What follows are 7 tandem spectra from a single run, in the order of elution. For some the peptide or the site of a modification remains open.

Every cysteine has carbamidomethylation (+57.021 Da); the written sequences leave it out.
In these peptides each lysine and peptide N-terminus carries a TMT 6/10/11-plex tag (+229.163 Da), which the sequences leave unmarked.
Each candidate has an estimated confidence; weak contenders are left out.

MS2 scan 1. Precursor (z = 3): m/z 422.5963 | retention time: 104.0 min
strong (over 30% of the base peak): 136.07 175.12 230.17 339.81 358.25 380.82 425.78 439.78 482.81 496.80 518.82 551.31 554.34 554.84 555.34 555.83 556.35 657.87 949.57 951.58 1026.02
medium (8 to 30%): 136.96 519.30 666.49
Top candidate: unidentified
Observed mass: 1264.767 Da

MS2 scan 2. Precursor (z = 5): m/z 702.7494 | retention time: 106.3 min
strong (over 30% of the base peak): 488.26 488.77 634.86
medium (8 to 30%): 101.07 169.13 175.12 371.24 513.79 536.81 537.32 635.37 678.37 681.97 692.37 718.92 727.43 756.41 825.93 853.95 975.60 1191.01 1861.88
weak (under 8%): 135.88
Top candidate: RPQYSNPPVQGEVMENADNQGAGEQGRPVR (high)
Calculated mass: 3508.7069 Da; Taxon: Mus musculus; Observed mass: 3508.711 Da
Matched peaks: 135.88 (Imm-Y) | 175.12 (y1) | 371.24 (y3) | 488.26 (b6++) | 513.79 (y10++) | 536.81 (b7++) | 634.86 (b9++ or y12++) | 692.37 (y13++) | 727.43 (b11++) | 756.41 (b4-H2O) | 975.60 (b6)

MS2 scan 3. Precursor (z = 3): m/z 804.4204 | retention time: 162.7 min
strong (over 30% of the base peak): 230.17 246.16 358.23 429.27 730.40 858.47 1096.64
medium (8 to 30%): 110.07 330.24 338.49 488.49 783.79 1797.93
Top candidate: QAWDQMM[Oxidation]STLKELEAR (low) or QAWDQM[Oxidation]MSTLKELEAR (low)
Taxon: Mus musculus; Observed mass: 2410.239 Da
Matched peaks under the best match: 246.16 (y2) | 330.24 (a1) | 358.23 (b1) | 429.27 (b2) | 730.40 (b4) | 858.47 (b5)

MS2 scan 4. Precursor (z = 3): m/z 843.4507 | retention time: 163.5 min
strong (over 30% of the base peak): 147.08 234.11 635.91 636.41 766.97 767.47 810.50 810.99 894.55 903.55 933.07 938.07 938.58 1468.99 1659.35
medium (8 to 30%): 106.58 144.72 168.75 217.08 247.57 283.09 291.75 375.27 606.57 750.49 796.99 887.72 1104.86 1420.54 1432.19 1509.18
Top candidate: NIVEKIDFDSVSSIMASSQ (high)
Calculated mass: 2527.3246 Da; Taxon: Mus musculus; Observed mass: 2527.330 Da
Matched peaks: 147.08 (y1) | 217.08 (y2-NH3) | 234.11 (y2) | 375.27 (y4-NH3) | 635.91 (b7++) | 636.41 (y6) | 766.97 (b9++) | 810.50 (y8 or b10++) | 894.55 (b12-H2O++) | 903.55 (b12++) | 938.07 (b13-H2O++) | 1104.86 (b16++)

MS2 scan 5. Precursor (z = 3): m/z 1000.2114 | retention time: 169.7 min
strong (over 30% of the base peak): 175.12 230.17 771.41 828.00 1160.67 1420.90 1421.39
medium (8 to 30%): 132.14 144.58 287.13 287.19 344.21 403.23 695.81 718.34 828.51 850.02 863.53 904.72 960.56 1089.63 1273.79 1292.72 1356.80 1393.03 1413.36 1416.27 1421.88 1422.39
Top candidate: GGPSAGDVEAIKNAIANASTLAEVER (high)
Calculated mass: 2997.6137 Da; Taxon: Mus musculus; Observed mass: 2997.612 Da
Matched peaks: 175.12 (y1) | 287.19 (b1) | 344.21 (b2) | 403.23 (y3) | 771.41 (b7) | 828.00 (b13++) | 863.53 (b14++) | 1089.63 (y10) | 1160.67 (y11) | 1273.79 (y12) | 1356.80 (y25++)

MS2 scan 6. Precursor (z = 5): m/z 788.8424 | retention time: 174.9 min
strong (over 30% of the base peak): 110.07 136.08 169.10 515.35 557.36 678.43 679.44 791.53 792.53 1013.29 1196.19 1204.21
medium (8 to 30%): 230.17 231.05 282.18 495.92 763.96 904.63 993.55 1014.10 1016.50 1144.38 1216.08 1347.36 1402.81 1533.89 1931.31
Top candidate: TLAYLLPAIVHINHQPYLERGDGPICLVLAPTR (high)
Calculated mass: 3939.1760 Da; Taxon: Mus musculus; Observed mass: 3939.176 Da
Matched peaks: 110.07 (Imm-H) | 136.08 (Imm-Y) | 515.35 (b3) | 557.36 (y5) | 678.43 (b4) | 679.44 (b4 13C) | 791.53 (b5) | 792.53 (b5 13C) | 904.63 (b6) | 1013.29 (y27+++) | 1144.38 (b18++)

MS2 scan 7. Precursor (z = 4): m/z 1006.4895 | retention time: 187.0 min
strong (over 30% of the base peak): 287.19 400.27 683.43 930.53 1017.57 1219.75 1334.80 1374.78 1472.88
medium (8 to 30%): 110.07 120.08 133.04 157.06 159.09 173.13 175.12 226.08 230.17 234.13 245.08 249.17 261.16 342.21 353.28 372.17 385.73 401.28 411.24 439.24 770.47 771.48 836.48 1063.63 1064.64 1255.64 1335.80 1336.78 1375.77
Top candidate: GLPWSCSIEDVQNFLSDCTIHDGVAGVHFIYTR (high)
Calculated mass: 4021.9294 Da; Taxon: Mus musculus; Observed mass: 4021.929 Da
Matched peaks: 110.07 (Imm-H) | 120.08 (Imm-F) | 157.06 (y1-H2O) | 159.09 (Imm-W) | 175.12 (y1) | 249.17 (b3++) | 287.19 (b1) | 342.21 (b4++) | 385.73 (b5++) | 400.27 (b2) | 401.28 (b2 13C) | 439.24 (y3) | 683.43 (b4) | 770.47 (b5) | 836.48 (y6) | 930.53 (b6) | 1017.57 (b7) | 1063.63 (y9) | 1219.75 (y11) | 1334.80 (y12) | 1335.80 (y12 13C) | 1374.78 (b10) | 1375.77 (b10 13C)

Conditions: The sample was prepared from Mus musculus. Sample conditions: strain: FVB; material: embryo lysate; time: embryonic day 11.5; extract: 4xS1m aptamer RNA pulldown, RNase A eluate. Digestion of the proteins employed trypsin. Acquired on LTQ Orbitrap Elite with HCD. Fragments were measured at unit resolution, so match them within 0.5 m/z.